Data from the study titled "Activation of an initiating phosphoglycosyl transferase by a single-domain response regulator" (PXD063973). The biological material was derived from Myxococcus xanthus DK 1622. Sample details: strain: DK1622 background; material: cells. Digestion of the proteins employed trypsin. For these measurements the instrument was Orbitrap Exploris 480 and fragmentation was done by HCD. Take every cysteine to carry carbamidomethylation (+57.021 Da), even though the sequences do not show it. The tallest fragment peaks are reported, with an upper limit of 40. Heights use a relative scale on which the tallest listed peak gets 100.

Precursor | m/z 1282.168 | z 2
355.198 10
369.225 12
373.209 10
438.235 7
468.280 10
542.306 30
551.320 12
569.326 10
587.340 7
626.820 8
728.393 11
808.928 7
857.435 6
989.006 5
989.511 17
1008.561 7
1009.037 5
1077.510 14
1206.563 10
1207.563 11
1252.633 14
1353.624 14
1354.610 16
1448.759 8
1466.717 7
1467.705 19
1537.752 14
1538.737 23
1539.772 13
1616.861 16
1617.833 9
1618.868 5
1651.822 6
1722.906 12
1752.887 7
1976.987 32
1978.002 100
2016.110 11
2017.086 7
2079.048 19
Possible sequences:
1. ASITLTPQTLALFEGYEWPGNVR: 90%
Molecular formula: C118H179N29O35
Calculated monoisotopic mass: 2562.3118 Da
Matched intensity: 37%
Bond coverage: 10 of 22
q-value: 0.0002
Species: Myxococcus xanthus
Measured neutral mass: 2562.321 Da
Explained peaks:
355.20 b4-H2O
373.21 b4
468.28 b5-H2O
542.31 y5
569.33 b6-H2O
587.34 b6
728.39 y6
857.44 y7
989.01 y17++
1008.56 b10-H2O
1077.51 y9
1206.56 y10
1207.56 y10 iso1
1353.62 y11
1466.72 y12
1537.75 y13
1976.99 y17